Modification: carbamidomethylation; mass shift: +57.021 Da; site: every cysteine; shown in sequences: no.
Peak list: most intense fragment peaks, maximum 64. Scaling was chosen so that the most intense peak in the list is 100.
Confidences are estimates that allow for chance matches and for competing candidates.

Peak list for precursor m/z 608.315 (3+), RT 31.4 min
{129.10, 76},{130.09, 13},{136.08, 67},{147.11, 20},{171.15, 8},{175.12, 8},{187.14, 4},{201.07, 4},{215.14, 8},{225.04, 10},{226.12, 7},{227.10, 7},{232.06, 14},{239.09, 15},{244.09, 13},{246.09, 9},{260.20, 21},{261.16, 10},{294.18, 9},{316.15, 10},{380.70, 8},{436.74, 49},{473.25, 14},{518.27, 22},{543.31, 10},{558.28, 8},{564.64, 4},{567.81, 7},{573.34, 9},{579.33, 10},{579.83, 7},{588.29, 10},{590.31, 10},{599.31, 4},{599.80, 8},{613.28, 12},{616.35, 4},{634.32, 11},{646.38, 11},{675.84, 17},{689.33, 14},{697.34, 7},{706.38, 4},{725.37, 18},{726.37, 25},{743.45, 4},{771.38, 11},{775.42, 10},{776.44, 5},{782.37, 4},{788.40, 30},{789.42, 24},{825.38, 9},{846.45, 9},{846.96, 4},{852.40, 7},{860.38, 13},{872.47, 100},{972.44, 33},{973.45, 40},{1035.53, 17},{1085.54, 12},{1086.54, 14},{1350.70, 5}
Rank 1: MNKVSEVYPEKEELK (confident, 99%)
Calculated monoisotopic mass: 1821.9183 Da
Backbone bonds with an ion: 12 of 14
From protein: Solute carrier family 2, facilitated glucose transporter member 5 (SLC2A5, P22732)
Taxon: Homo sapiens
Order not fixed by the main ion series: S5-E6
Explained peaks:
872.47	y7+
129.10	y1-H2O+
136.08	imm. Y
436.74	y7++
788.40	b7+
789.42	y13++
518.27	y4+
260.20	y2+
147.11	y1+
725.37	y12++
1035.53	y8+
675.84	y11++
473.25	b4+
689.33	b6+
130.09	y1-NH3+
613.28	int. PEKEE
771.38	b7-NH3+
646.38	y5+
775.42	y6+
316.15	int. VSE
246.09	b2+
846.45	y14++
567.81	y9++
227.10	int. PE
1350.70	y11+
564.64	y14+++
782.37	b13++

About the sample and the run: Species: Homo sapiens. Proteins were subjected to digestion with trypsin. The fragmentation method was HCD.